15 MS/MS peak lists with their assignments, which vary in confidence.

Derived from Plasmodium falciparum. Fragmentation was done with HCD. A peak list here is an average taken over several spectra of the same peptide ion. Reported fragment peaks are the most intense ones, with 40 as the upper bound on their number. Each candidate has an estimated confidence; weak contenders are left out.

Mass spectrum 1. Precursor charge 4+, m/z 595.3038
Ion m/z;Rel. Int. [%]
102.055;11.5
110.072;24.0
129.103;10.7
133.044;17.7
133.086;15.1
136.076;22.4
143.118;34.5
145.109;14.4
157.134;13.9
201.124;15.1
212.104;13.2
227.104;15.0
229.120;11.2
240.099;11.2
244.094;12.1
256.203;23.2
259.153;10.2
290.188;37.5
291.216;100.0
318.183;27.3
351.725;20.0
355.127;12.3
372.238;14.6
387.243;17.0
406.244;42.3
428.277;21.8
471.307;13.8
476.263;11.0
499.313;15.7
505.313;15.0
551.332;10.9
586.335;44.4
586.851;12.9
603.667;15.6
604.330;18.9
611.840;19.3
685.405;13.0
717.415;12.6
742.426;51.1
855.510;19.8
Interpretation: [+144.1021]-NIVDVGLVEQDIC[+57.0215]C[+57.0215]NVDK[+144.1021] (confident)
PTMs: an iTRAQ 4-plex tag on the N-terminus, carbamidomethylation on C13, carbamidomethylation on C14 and an iTRAQ 4-plex tag on K18
Elemental formula: C94[13C]6H168N26[15N]2O34S2
Calculated mass: 2377.1861 Da
Residues whose order the peaks leave open: V8-N15
Peak annotations:
291.216 y1
742.426 b6
586.335 b4
406.244 y2
855.510 b7
133.044 C(cam) immonium
505.313 y3
372.238 b2
145.109 tag ion
471.307 b3
685.405 b5
102.055 E immonium
259.153 b1

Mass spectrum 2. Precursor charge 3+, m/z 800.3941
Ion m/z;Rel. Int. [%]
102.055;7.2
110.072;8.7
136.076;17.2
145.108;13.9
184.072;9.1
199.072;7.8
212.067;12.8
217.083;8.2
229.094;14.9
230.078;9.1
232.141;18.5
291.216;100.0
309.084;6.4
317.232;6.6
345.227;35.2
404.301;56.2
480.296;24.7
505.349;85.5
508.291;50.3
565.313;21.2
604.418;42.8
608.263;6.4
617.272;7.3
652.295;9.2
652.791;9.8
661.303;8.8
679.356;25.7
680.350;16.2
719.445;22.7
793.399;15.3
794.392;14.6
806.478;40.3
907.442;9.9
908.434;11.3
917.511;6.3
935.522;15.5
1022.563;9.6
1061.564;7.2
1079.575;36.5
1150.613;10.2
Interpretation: [+144.1021]-SLYGNNNNNNAGSESDVTLK[+144.1021] (confident)
PTMs: an iTRAQ 4-plex tag on the N-terminus and an iTRAQ 4-plex tag on K20
Elemental formula: C93[13C]6H159N29[15N]2O38
Calculated mass: 2398.1604 Da
Protein: High molecular weight rhoptry protein 2 (RhopH2, C0H571)
Protein positions: 103-122
Residues whose order the peaks leave open: G12-S13
Peak annotations:
291.216 y1
505.349 y3
404.301 y2
508.291 b3
604.418 y4
806.478 y6
1079.575 y9
345.227 b2
679.356 b5
480.296 a3
719.445 y5
565.313 b4
232.141 b1
136.076 Y immonium
680.350 b5 M+1
935.522 y7
793.399 b6
229.094 internal NN
794.392 precursor-H2O^3
145.108 tag ion
908.434 b7 M+1
1150.613 y10
907.442 b7
217.083 internal SE
199.072 internal SE-H2O
102.055 E immonium
1061.564 y9-H2O
317.232 a2
917.511 y7-H2O

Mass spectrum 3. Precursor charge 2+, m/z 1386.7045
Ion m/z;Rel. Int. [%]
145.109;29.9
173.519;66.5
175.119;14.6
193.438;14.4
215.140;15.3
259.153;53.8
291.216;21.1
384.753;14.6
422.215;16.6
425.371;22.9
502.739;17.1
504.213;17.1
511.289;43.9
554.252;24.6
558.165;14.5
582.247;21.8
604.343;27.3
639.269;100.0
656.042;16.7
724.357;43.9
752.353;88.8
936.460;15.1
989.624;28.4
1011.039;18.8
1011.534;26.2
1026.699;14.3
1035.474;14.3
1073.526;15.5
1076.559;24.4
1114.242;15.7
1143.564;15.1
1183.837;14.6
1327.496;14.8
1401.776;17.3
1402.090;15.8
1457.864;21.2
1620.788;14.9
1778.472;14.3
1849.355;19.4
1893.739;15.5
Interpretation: [+144.1021]-NYC[+57.0215]GLPGEYWLGNDK[+144.1021]ISQLTR (probable)
PTMs: an iTRAQ 4-plex tag on the N-terminus, carbamidomethylation on C3 and an iTRAQ 4-plex tag on K15
Elemental formula: C118[13C]6H190N32[15N]2O36S
Calculated mass: 2771.3945 Da
Residues whose order the peaks leave open: P6-E8, Y9-D14, K15-I16, S17-T20
Peak annotations:
639.269 b4
752.353 b5
259.153 b1
724.357 a5
145.109 tag ion
989.624 y7
604.343 y5
1011.534 y16^2 M+1
554.252 a3
582.247 b3
1011.039 y16^2
422.215 b2
215.140 internal LT
175.119 y1
1035.474 b8

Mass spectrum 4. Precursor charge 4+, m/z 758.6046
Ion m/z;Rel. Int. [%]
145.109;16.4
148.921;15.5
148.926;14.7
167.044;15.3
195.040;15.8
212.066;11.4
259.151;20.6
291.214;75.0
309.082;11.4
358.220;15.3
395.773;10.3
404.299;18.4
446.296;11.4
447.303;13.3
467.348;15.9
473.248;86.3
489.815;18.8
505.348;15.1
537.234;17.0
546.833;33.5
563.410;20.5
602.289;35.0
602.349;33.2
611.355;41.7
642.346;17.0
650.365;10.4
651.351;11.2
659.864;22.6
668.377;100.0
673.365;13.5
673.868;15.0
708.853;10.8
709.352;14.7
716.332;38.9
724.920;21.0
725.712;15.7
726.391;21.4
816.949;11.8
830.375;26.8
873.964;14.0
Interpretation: [+144.1021]-NVDENNNENDS[+79.9663]NLNENSTNLK[+144.1021]K[+144.1021] (confident)
PTMs: an iTRAQ 4-plex tag on the N-terminus, phosphorylation on S11, an iTRAQ 4-plex tag on K21 and an iTRAQ 4-plex tag on K22
Elemental formula: C110[13C]9H196N36[15N]3O51P
Calculated mass: 3030.3893 Da
Residues whose order the peaks leave open: N7-N12, N19-L20
Peak annotations:
668.377 y9^2
473.248 b3
291.214 y1
611.355 y8^2
716.332 b5
602.289 b4
546.833 y7^2
602.349 y8-H2O^2
830.375 b6
659.864 y9-NH3^2
724.920 y10^2
259.151 b1
563.410 y2
489.815 y6^2
145.109 tag ion
358.220 b2
873.964 y13-H3PO4^2
446.296 y5^2
395.773 y4^2

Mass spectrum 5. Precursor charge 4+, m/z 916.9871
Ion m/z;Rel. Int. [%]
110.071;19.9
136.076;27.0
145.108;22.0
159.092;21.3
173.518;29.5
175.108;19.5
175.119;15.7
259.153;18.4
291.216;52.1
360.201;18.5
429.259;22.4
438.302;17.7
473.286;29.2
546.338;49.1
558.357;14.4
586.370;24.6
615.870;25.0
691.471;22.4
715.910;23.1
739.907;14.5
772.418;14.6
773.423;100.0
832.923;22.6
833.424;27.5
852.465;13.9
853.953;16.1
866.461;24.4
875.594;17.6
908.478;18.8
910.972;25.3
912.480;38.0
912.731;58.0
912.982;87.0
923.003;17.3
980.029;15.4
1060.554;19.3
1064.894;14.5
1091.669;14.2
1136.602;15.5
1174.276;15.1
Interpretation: [+144.1021]-NTILSAVK[+144.1021]DAEDWLNNNSNADSEALK[+144.1021]QK[+144.1021] (confident)
PTMs: an iTRAQ 4-plex tag on the N-terminus, an iTRAQ 4-plex tag on K8, an iTRAQ 4-plex tag on K26 and an iTRAQ 4-plex tag on K28
Elemental formula: C146[13C]12H258N42[15N]4O53
Calculated mass: 3663.9191 Da
Residues whose order the peaks leave open: S5-K8, A10-E11, S18-D21, S22-E23, A24-L25, K26-Q27
Peak annotations:
773.423 b12^2
912.982 precursor-NH3^4 M+1
912.731 precursor-NH3^4
291.216 y1
546.338 y7^2
912.480 precursor-H2O^4
473.286 b3
910.972 y14^2
615.870 b9^2
586.370 b4
866.461 b13^2
715.910 b11^2
691.471 y3
145.108 tag ion
159.092 W immonium
1060.554 y16^2
360.201 b2
259.153 b1
438.302 y5^2
875.594 y5
923.003 b14^2
853.953 y13^2
980.029 b15^2
739.907 y11^2
1064.894 y25^3
558.357 b8^2
1091.669 y7
852.465 y27^4

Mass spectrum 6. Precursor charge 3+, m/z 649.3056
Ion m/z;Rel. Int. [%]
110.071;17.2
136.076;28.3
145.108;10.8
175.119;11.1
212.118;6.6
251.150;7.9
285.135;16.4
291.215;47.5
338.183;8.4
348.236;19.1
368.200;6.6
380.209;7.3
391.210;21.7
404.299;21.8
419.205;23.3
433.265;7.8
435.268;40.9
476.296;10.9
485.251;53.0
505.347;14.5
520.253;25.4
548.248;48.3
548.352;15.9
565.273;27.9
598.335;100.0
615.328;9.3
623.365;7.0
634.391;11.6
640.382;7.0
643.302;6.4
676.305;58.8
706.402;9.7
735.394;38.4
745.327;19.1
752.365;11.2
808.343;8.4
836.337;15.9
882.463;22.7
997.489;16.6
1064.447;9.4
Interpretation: [+144.1021]-Q[-17.0265]YEQC[+57.0215]LDFHLFYR (confident)
PTMs: an iTRAQ 4-plex tag on the N-terminus, cyclisation to pyroglutamate on Q1 and carbamidomethylation on C5
Elemental formula: C88[13C]3H124N21[15N]O24S
Calculated mass: 1944.8951 Da
Residues whose order the peaks leave open: Q1-Y2
Peak annotations:
598.335 y4
676.305 b4
485.251 y3
548.248 b3
735.394 y5
136.076 Y immonium
520.253 a3
419.205 b2
882.463 y6
391.210 a2
110.071 H immonium
997.489 y7
285.135 internal FH
836.337 b5
175.119 y1
145.108 tag ion
1064.447 b7
808.343 a5
338.183 y2
251.150 internal HL
368.200 y5^2
643.302 precursor-H2O^3

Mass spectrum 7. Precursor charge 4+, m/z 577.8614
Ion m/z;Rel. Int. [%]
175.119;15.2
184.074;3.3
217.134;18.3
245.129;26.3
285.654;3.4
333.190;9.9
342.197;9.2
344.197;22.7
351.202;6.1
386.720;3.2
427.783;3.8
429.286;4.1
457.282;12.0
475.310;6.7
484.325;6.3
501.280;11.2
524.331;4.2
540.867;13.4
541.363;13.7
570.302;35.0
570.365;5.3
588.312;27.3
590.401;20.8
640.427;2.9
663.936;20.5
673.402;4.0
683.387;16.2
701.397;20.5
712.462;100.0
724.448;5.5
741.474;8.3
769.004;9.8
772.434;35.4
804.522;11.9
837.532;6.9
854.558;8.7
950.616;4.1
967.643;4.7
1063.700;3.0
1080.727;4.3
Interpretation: [+144.1021]-STPASLALPFVLILTVPLRR (confident)
PTMs: an iTRAQ 4-plex tag on the N-terminus
Elemental formula: C106[13C]3H186N27[15N]O26
Calculated mass: 2307.4164 Da
Residues whose order the peaks leave open: S1-T2, P3-A4, P17-R19
Peak annotations:
712.462 y12^2
772.434 b7
570.302 b5-H2O
588.312 b5
245.129 internal PF
344.197 internal PFV
590.401 y10^2
701.397 b6
663.936 y11^2
217.134 internal PF-CO
683.387 b6-H2O
175.119 y1
541.363 y4
540.867 y9^2
457.282 internal LPFV
804.522 y14^2
501.280 b4
333.190 b2
769.004 y13^2
854.558 y7
741.474 y6
837.532 y7-NH3
475.310 y12^3
484.325 y8^2
724.448 y6-NH3
570.365 internal PFVLI
967.643 y8
1080.727 y9
524.331 y4-NH3
950.616 y8-NH3
673.402 a6
427.783 y7^2
1063.700 y9-NH3
640.427 y5

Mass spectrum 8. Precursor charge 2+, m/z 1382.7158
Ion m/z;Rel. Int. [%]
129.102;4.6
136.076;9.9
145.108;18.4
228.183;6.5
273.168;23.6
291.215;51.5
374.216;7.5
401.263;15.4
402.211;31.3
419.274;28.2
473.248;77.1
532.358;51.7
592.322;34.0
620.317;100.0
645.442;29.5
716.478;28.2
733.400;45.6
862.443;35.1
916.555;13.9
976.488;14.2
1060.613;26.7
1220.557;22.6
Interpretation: [+144.1021]-QEAFLENEDLGNSLGSAEALLQK[+144.1021] (confident)
PTMs: an iTRAQ 4-plex tag on the N-terminus and an iTRAQ 4-plex tag on K23
Elemental formula: C114[13C]6H194N30[15N]2O42
Calculated mass: 2763.4170 Da
Residues whose order the peaks leave open: E8-D9, L10-L14, G15-S16, A17-E18
Peak annotations:
620.317 b4
473.248 b3
532.358 y3
291.215 y1
733.400 b5
862.443 b6
592.322 a4
402.211 b2
645.442 y4
419.274 y2
716.478 y5
1060.613 y9
273.168 b1
1220.557 b9
145.108 tag ion
401.263 y2-H2O
976.488 b7
916.555 y7
374.216 a2

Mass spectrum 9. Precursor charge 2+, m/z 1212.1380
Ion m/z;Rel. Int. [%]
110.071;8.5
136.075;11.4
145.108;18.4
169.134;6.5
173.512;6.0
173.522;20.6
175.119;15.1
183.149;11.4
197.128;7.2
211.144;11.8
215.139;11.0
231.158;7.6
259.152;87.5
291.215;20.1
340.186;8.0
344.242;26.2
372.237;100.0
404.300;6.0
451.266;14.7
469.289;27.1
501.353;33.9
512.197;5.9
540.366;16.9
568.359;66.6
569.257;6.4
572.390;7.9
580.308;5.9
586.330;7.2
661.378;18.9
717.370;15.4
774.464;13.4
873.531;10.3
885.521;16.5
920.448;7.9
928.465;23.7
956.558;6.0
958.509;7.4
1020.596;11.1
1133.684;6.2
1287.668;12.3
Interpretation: [+144.1021]-NIPVPLENDLSEQIHEYLR (confident)
PTMs: an iTRAQ 4-plex tag on the N-terminus
Elemental formula: C105[13C]3H171N28[15N]O34
Calculated mass: 2422.2614 Da
Residues whose order the peaks leave open: P5-D9, L10-E12, Q13-I14, Y17-L18
Peak annotations:
372.237 b2
259.152 b1
568.359 b4
469.289 b3
344.242 a2
928.465 y15^2
145.108 tag ion
540.366 a4
717.370 y5
175.119 y1
451.266 y3
1287.668 y10
211.144 internal IP
136.075 Y immonium
183.149 internal IP-CO
110.071 H immonium
340.186 internal PLE
231.158 a1
958.509 y7
197.128 internal PV
169.134 internal PV-CO
569.257 internal PLEND
580.308 y4

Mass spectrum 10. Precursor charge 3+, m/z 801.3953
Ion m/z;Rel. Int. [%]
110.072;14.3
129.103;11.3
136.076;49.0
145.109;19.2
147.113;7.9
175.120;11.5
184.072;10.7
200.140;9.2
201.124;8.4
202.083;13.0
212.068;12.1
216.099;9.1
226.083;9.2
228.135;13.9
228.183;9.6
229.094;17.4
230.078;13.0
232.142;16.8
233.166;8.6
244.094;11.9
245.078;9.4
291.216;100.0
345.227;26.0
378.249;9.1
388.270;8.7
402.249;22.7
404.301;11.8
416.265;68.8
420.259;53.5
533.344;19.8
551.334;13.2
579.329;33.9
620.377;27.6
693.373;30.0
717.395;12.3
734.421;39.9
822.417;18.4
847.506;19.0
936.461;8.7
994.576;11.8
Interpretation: [+144.1021]-SIAYNENNNDEFLNSIEK[+144.1021] (confident)
PTMs: an iTRAQ 4-plex tag on the N-terminus and an iTRAQ 4-plex tag on K18
Elemental formula: C98[13C]6H160N26[15N]2O37
Calculated mass: 2401.1641 Da
Residues whose order the peaks leave open: N8-E11
Peak annotations:
291.216 y1
416.265 b3
420.259 y2
136.076 Y immonium
734.421 y5
579.329 b4
693.373 b5
620.377 y4
345.227 b2
402.249 y2-H2O
533.344 y3
145.109 tag ion
847.506 y6
822.417 b6
229.094 internal NN
232.142 b1
228.135 internal LN
551.334 a4
230.078 internal ND
202.083 internal NS
717.395 y5-NH3
244.094 internal NE
994.576 y7
184.072 internal NS-H2O
245.078 internal DE
200.140 internal LN-CO
226.083 internal NE-H2O
216.099 internal NE-CO
388.270 a3
936.461 b7
201.124 internal SI

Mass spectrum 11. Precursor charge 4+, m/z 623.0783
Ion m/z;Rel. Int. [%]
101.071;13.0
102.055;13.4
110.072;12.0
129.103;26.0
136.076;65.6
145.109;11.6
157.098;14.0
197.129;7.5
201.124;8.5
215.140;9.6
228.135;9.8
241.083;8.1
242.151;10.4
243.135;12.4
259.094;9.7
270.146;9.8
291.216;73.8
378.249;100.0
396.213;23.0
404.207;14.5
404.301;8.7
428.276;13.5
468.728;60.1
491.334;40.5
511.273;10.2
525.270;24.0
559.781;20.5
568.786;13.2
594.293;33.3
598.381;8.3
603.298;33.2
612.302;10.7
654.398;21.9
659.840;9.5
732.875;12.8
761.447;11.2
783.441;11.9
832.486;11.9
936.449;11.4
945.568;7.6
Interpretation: [+144.1021]-NHPWQEISSLQLEEYLSK[+144.1021] (confident)
PTMs: an iTRAQ 4-plex tag on the N-terminus and an iTRAQ 4-plex tag on K18
Elemental formula: C107[13C]6H173N27[15N]2O34
Calculated mass: 2488.2842 Da
Residues whose order the peaks leave open: N1-H2, P3-Q5, L10-Q11, L12-E13
Peak annotations:
378.249 y2
291.216 y1
136.076 Y immonium
468.728 b6^2
491.334 y3
603.298 b9-H2O^2
525.270 b7^2
396.213 b2
654.398 y4
559.781 b8-H2O^2
404.207 b5^2
102.055 E immonium
568.786 b8^2
101.071 Q immonium
732.875 b11^2
243.135 internal EI
110.072 H immonium
783.441 y5
145.109 tag ion
936.449 b6
612.302 b9^2
242.151 internal LQ
259.094 internal EE
215.140 internal EI-CO
659.840 b10-H2O^2
201.124 internal IS
241.083 internal EE-H2O

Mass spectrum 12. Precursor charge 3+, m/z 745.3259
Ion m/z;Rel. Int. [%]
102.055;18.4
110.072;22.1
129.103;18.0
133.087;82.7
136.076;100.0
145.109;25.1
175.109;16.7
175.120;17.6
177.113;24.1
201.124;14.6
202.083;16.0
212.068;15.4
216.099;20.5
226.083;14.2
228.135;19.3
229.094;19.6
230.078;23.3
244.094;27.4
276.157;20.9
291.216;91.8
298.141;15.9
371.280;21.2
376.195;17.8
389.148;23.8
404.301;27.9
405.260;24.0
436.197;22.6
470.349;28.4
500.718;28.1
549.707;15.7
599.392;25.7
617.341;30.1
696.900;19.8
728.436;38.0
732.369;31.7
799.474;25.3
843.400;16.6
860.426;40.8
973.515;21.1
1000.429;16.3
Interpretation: [+144.1021]-S[+79.9663]HFSGDNEYIQDQLSNR (possible) or [+144.1021]-SHFS[+79.9663]GDNEYIQDQLSNR (unlikely)
The site of the modification is ambiguous.
Protein: Protein PFC0760c (PFC0760c, O77384)
Protein positions: 565-581
Peak annotations for the first candidate:
136.076 Y immonium
860.426 y7
732.369 y6
617.341 y5
500.718 b8-H3PO4^2
145.109 tag ion
436.197 b7-H3PO4^2
110.072 H immonium
973.515 y8
102.055 E immonium
376.195 y3
175.120 y1
843.400 y7-NH3
1000.429 b8-H3PO4
549.707 b8^2

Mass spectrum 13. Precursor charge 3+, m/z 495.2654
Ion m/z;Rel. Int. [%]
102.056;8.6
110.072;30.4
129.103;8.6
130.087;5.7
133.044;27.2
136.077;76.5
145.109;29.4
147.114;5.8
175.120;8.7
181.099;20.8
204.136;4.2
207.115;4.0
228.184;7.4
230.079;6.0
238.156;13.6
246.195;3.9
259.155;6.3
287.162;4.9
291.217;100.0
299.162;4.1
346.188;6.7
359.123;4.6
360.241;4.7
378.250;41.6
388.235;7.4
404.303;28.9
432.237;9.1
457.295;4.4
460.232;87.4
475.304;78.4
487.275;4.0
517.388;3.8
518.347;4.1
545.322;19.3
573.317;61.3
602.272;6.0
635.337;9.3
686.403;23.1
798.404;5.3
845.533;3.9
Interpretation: [+144.1021]-SNNIIYC[+57.0215]PSK[+144.1021] (confident)
PTMs: an iTRAQ 4-plex tag on the N-terminus, carbamidomethylation on C7 and an iTRAQ 4-plex tag on K10
Elemental formula: C59[13C]6H106N16[15N]2O19S
Calculated mass: 1482.7744 Da
Residues whose order the peaks leave open: S1-N2
Peak annotations:
291.217 y1
460.232 b3
475.304 y3
136.077 Y immonium
573.317 b4
378.250 y2
145.109 tag ion
133.044 C(cam) immonium
686.403 b5
545.322 a4
238.156 y3^2
635.337 y4
432.237 a3
346.188 b2
798.404 y5
360.241 y2-H2O
457.295 y3-H2O

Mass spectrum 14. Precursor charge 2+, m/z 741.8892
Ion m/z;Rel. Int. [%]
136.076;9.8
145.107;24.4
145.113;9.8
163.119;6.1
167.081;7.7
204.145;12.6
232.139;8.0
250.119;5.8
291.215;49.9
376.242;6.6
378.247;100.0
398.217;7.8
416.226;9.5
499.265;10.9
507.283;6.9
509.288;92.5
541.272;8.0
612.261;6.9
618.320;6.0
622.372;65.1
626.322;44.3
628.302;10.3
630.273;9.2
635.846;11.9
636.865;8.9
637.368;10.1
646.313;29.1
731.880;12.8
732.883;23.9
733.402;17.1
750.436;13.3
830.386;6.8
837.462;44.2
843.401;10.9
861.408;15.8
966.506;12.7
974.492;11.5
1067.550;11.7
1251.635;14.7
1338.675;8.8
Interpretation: [+144.1021]-SPSTESQLMSK[+144.1021] (confident)
PTMs: an iTRAQ 4-plex tag on the N-terminus and an iTRAQ 4-plex tag on K11
Elemental formula: C56[13C]6H107N15[15N]2O22S
Calculated mass: 1481.7639 Da
Residues whose order the peaks leave open: P2-S3
Peak annotations:
378.247 y2
509.288 y3
622.372 y4
291.215 y1
626.322 y10^2
837.462 y6
646.313 b5
145.107 tag ion
732.883 precursor-H2O^2
861.408 b7
1251.635 y10
750.436 y5
966.506 y7
204.145 a1
1067.550 y8
974.492 b8
843.401 b7-H2O
499.265 b4-H2O
628.302 b5-H2O
416.226 b3
630.273 internal PSTESQ
232.139 b1
398.217 b3-H2O
618.320 a5

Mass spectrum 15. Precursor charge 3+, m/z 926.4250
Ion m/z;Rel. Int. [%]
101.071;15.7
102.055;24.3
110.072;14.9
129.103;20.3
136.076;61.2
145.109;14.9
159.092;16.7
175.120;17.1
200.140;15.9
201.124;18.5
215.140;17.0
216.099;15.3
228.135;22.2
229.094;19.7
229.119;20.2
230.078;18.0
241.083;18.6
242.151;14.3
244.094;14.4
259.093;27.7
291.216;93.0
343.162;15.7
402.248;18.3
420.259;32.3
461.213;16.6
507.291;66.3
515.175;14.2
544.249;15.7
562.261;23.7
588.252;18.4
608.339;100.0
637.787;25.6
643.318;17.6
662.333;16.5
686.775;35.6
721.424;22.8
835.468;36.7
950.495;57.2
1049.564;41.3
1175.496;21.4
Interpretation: [+144.1021]-NSNTVDS[+79.9663]SENVEEVVDNLTSEK[+144.1021] (possible) or [+144.1021]-NSNTVDSS[+79.9663]ENVEEVVDNLTSEK[+144.1021] (unlikely) or [+144.1021]-NSNT[+79.9663]VDSSENVEEVVDNLTSEK[+144.1021] (unlikely)
The site of the modification is ambiguous.
Peak annotations for the first candidate:
608.339 y4
291.216 y1
507.291 y3
950.495 y7
1049.564 y8
835.468 y6
420.259 y2
259.093 internal EE
102.055 E immonium
721.424 y5
228.135 internal NL
229.119 internal VE
241.083 internal EE-H2O
201.124 internal TV
402.248 y2-H2O
230.078 internal DN
643.318 b5-NH3
215.140 internal LT
200.140 internal NL-CO
343.162 internal ENV
544.249 b4-NH3
216.099 internal NT
145.109 tag ion
244.094 internal EN